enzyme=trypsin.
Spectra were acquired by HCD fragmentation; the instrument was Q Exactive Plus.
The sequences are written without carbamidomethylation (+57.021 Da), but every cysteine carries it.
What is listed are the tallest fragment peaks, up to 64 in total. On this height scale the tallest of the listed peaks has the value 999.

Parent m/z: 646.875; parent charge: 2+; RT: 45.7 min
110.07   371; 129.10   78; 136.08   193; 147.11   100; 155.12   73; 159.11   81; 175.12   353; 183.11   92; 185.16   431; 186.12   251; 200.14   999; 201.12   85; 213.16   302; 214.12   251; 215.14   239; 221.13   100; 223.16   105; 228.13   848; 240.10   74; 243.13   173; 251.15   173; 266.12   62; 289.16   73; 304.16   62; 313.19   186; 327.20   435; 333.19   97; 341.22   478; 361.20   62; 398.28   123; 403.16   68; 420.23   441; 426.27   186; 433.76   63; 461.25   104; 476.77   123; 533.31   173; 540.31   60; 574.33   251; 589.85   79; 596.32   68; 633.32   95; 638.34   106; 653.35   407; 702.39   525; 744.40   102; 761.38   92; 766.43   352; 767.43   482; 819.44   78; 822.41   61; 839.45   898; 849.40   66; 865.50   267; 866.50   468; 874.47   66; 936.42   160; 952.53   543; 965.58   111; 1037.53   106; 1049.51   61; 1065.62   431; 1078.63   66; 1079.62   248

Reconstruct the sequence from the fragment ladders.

Neutral precursor mass: 1291.735 Da, from m/z 646.875 at charge 2+.

Start at 19.018 (water plus a proton) and follow the y series from the C-terminus:
y1 175.12: +156.10 = R
y3 333.19: +158.07 = tentatively A + S, or G + T, order unknown
y4 461.25: +128.06 = Q
y5 574.33: +113.08 = L/I
y6 702.39: +128.06 = Q
y7 839.45: +137.06 = H
y8 952.53: +113.08 = L/I
y9 1065.62: +113.09 = L/I
Final y -> MH+: 227.12 = tentatively A + R, or L/I + N, or Q + V, order unknown

b series from the N-terminal end, starting value H+ (1.007):
b2 228.13: +227.12 = tentatively A + R, or L/I + N, or Q + V, order unknown
b3 341.22: +113.09 = L/I

These steps get as far as (227.12 Da)LLHQLQ(158.07 Da)R, leaving the gaps open. Read L as L or I.

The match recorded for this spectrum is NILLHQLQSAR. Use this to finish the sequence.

The gap of 227.12 is NI, calculated 227.127.
The gap of 158.07 is SA, calculated 158.069.
The whole peptide comes to 1291.736 Da, against 1291.735 measured.

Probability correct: 99%
Assignments: y(1) at 175.12 | y(3) at 333.19 | y(4) at 461.25 | y(5) at 574.33 | y(6) at 702.39 | y(7) at 839.45 | y(7)++ at 420.23 | y(8) at 952.53 | y(8)++ at 476.77 | y(9) at 1065.62 | y(9)++ at 533.31 | y(10)++ at 589.85 | b(2) at 228.13 | b(3) at 341.22 | y(7)-NH3 at 822.41 | a(2) at 200.14 | int LH-CO at 223.16 | int LH at 251.15 | int HQ at 266.12 | immonium H at 110.07